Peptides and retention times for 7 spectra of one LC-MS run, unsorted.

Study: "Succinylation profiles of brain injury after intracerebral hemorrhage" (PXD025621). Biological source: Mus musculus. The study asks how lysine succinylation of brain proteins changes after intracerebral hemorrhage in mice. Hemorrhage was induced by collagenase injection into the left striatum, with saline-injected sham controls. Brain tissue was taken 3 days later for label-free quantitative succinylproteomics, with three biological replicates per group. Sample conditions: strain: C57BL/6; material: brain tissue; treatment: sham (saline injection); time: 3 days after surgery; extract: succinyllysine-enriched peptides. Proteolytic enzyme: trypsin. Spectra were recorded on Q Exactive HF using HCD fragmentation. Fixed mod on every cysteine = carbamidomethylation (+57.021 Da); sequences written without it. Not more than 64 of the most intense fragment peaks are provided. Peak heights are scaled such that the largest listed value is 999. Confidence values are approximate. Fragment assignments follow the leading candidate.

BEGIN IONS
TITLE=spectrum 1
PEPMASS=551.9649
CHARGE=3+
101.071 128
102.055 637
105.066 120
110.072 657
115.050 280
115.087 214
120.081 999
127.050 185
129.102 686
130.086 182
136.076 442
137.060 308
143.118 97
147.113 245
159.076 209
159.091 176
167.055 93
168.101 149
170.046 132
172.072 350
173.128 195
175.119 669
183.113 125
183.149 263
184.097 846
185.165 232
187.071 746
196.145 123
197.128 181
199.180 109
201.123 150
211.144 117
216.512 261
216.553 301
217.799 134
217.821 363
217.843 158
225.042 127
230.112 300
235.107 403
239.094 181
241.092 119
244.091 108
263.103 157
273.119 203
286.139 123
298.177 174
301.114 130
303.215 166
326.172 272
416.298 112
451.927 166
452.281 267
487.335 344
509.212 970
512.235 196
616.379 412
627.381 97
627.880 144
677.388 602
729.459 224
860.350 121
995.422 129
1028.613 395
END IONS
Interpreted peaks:
m/z 175.119: y1 +R
m/z 303.215: y2 +K
m/z 416.298: y3 +I
m/z 487.335: y4 +A
m/z 616.379: y5 +E
m/z 729.459: y6 +L
m/z 1028.613: y9 +GEL
m/z 677.388: y11++ +PK(+100.02)
m/z 115.050: b2 +GG
m/z 172.072: b3 +G
m/z 301.114: b4 +E
m/z 273.119: a4
m/z 244.091: internal GGE
m/z 512.235: internal GEPK(+100.02)
m/z 102.055: imm E
Proposed sequence: GGGEPK(+100.02)GELLEAIKR 0.99
Elution time: 28.5 minutes

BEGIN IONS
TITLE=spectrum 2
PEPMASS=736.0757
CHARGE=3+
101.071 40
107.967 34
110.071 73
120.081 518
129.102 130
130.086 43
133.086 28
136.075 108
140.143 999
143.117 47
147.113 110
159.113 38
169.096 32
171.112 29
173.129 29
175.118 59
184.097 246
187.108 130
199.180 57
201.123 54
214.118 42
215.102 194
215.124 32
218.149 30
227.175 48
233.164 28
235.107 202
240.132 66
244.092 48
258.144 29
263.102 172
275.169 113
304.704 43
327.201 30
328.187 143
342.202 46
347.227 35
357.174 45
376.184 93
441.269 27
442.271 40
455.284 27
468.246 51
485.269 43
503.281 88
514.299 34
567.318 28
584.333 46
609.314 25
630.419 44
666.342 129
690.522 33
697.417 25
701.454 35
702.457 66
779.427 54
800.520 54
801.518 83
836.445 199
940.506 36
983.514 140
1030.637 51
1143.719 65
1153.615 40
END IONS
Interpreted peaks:
m/z 147.113: y1 +K
m/z 218.149: y2 +A
m/z 275.169: y3 +G
m/z 503.281: y4 +K(+100.02)
m/z 666.342: y5 +Y
m/z 779.427: y6 +L
m/z 836.445: y7 +G
m/z 983.514: y8 +F
m/z 1153.615: y10 +GL
m/z 187.108: b2 +VS
m/z 258.144: b3 +A
m/z 485.269: b5 +LN
m/z 584.333: b6 +V
m/z 697.417: b7 +L
m/z 940.506: b9 +QD
m/z 129.102: y1-H2O
m/z 130.086: y1-NH3
m/z 201.123: y2-NH3
m/z 169.096: b2-H2O
m/z 240.132: b3-H2O
m/z 468.246: b5-NH3
m/z 567.318: b6-NH3
m/z 159.113: a2
m/z 327.201: internal LNV
m/z 357.174: internal LQD
m/z 101.071: imm Q
m/z 120.081: imm F
m/z 136.075: imm Y
Proposed sequence: VSALNVLQDLGLFGLYK(+100.02)GAK 0.99
Elution time: 58.2 minutes

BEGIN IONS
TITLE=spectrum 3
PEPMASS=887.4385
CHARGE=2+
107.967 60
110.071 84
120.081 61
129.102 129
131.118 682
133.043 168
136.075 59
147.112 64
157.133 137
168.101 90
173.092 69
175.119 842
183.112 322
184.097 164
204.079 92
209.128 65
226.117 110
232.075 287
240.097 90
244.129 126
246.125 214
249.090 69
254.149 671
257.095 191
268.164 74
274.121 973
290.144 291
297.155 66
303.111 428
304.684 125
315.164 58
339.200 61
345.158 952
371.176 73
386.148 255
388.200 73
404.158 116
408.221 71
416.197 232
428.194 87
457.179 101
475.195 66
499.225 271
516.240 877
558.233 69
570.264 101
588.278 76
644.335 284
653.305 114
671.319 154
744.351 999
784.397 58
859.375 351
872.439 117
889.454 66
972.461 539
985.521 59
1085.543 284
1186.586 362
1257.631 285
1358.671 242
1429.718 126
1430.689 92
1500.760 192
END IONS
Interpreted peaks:
m/z 175.119: y1 +R
m/z 290.144: y2 +D
m/z 516.240: y4 +PE
m/z 744.351: y5 +K(+100.02)
m/z 859.375: y6 +D
m/z 972.461: y7 +L
m/z 1085.543: y8 +I
m/z 1186.586: y9 +T
m/z 1257.631: y10 +A
m/z 1358.671: y11 +T
m/z 1429.718: y12 +A
m/z 1500.760: y13 +A
m/z 274.121: b2 +LC
m/z 345.158: b3 +A
m/z 416.197: b4 +A
m/z 588.278: b6 +TA
m/z 499.225: b5-H2O
m/z 570.264: b6-H2O
m/z 671.319: b7-H2O
m/z 784.397: b8-H2O
m/z 246.125: a2
m/z 388.200: a4
m/z 173.092: internal AT
m/z 204.079: internal CA-CO
m/z 226.117: internal AAT-H2O
m/z 232.075: internal CA
m/z 244.129: internal AAT
m/z 303.111: internal CAA
m/z 315.164: internal AATA
m/z 404.158: internal CAAT
m/z 133.043: imm C(cam)
Proposed sequence: LCAATATILDK(+100.02)PEDR 0.99
Elution time: 28.3 minutes

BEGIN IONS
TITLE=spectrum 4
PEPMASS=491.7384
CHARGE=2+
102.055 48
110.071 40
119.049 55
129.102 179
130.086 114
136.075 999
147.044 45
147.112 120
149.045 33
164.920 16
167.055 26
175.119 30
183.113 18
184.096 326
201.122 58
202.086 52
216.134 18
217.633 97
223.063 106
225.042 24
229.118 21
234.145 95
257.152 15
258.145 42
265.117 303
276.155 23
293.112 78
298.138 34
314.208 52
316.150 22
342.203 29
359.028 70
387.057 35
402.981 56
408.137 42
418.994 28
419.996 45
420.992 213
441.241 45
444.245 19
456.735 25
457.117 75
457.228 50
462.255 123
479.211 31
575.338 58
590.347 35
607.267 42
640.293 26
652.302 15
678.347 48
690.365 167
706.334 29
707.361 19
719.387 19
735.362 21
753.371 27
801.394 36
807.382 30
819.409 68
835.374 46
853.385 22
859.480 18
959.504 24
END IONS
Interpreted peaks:
m/z 147.112: y1 +K
m/z 234.145: y2 +S
m/z 462.255: y3 +K(+100.02)
m/z 575.338: y4 +I
m/z 690.365: y5 +D
m/z 819.409: y6 +E
m/z 293.112: b2 +YE
m/z 408.137: b3 +D
m/z 129.102: y1-H2O
m/z 130.086: y1-NH3
m/z 216.134: y2-H2O
m/z 444.245: y3-H2O
m/z 801.394: y6-H2O
m/z 265.117: a2
m/z 201.122: internal DI-CO
m/z 229.118: internal DI
m/z 298.138: internal K(+100.02)S-H2O
m/z 314.208: internal IK(+100.02)-CO
m/z 316.150: internal K(+100.02)S
m/z 342.203: internal IK(+100.02)
m/z 457.228: internal DIK(+100.02)
m/z 102.055: imm E
m/z 136.075: imm Y
Proposed sequence: YEDIK(+100.02)SK 0.99
Elution time: 6.6 minutes

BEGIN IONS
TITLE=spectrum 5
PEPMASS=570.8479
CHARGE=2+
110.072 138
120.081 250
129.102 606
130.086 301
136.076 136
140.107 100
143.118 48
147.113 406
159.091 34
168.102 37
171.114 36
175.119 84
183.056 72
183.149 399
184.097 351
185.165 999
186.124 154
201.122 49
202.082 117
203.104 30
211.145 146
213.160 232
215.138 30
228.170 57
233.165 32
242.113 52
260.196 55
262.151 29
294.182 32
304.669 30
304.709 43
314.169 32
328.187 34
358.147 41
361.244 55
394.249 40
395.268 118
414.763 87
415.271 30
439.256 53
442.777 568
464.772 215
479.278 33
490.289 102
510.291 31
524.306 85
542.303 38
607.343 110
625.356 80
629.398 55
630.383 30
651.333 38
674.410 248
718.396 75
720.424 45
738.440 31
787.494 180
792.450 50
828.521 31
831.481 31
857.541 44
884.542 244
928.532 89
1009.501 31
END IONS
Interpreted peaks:
m/z 147.113: y1 +K
m/z 260.196: y2 +I
m/z 361.244: y3 +T
m/z 490.289: y4 +E
m/z 718.396: y5 +K(+100.02)
m/z 831.481: y6 +L
m/z 928.532: y7 +P
m/z 464.772: y7++
m/z 213.160: b2 +LV
m/z 129.102: y1-H2O
m/z 130.086: y1-NH3
m/z 185.165: a2
m/z 439.256: internal PLK(+100.02)
Proposed sequence: LVPLK(+100.02)ETIK 0.99
Elution time: 28.7 minutes

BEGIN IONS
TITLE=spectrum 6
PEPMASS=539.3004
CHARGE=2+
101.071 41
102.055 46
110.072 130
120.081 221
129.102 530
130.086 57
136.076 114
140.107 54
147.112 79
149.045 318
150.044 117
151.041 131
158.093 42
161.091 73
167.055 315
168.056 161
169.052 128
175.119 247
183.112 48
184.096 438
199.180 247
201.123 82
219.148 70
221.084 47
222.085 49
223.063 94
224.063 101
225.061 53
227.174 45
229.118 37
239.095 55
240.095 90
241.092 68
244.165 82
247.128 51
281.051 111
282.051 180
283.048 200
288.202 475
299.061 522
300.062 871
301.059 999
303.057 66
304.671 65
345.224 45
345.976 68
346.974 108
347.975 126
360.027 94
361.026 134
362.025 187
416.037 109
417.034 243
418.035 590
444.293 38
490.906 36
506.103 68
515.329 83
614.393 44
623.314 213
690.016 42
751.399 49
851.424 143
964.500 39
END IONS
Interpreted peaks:
m/z 175.119: y1 +R
m/z 288.202: y2 +I
m/z 623.314: y5 +GYD
m/z 851.424: y6 +K(+100.02)
m/z 964.500: y7 +L
m/z 227.174: b2 +LL
m/z 158.093: y1-NH3
m/z 199.180: a2
m/z 136.076: imm Y
Proposed sequence: LLK(+100.02)GYDIR 0.99
Elution time: 21.6 minutes

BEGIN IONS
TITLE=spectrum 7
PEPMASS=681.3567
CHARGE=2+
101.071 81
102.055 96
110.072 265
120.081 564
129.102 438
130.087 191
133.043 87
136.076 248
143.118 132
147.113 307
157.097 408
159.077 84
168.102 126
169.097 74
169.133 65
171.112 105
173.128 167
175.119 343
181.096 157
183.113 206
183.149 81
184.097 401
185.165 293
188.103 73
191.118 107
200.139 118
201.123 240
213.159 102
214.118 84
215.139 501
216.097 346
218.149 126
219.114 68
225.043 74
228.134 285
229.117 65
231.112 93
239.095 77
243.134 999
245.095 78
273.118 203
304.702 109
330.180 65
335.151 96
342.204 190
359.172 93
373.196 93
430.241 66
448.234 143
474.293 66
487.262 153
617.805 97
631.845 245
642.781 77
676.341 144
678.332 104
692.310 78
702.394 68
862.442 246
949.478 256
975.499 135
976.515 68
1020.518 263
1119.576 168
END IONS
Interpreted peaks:
m/z 175.119: y1 +R
m/z 335.151: y2 +C
m/z 448.234: y3 +L
m/z 676.341: y4 +K(+100.02)
m/z 862.442: y6 +SV
m/z 949.478: y7 +S
m/z 1020.518: y8 +A
m/z 1119.576: y9 +V
m/z 243.134: b2 +IE
m/z 342.204: b3 +V
m/z 215.139: a2
m/z 102.055: imm E
m/z 133.043: imm C(cam)
Proposed sequence: IEVASSVK(+100.02)LCR 0.99
Elution time: 21.9 minutes